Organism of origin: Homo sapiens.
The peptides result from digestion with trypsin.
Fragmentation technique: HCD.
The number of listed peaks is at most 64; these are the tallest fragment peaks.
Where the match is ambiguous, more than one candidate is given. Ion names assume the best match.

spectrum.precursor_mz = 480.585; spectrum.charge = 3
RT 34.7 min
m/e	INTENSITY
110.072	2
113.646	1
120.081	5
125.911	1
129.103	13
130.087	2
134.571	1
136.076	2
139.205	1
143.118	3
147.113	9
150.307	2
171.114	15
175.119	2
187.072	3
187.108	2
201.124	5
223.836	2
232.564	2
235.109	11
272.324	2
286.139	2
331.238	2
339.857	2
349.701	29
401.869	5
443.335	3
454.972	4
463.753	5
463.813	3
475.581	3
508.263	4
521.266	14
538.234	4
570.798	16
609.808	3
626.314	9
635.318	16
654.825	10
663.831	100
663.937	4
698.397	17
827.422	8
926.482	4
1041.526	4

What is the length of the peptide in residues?
13 amino acid residues.

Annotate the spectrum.
mz,ion
110.072,imm H
129.103,y1-H2O+
130.087,y1-NH3+
143.118,a2+
147.113,y1+
171.114,b2+
187.072,internal GE
201.124,y2-NH3+
286.139,internal GEV
331.238,y3+
349.701,y6++
463.753,y8++
521.266,y9++
570.798,y10++
626.314,y11-H2O++
635.318,y11++
654.825,y12-H2O++
663.831,y12++
827.422,y7+
926.482,y8+
1041.526,y9+

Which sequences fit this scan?
- IGEVDVEQ[Deamidated]HTLAK - 0.99

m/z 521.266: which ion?
Ion y9++ is the peak at m/z 521.266: the last 9 residues (DVEQHTLAK), charge 2+.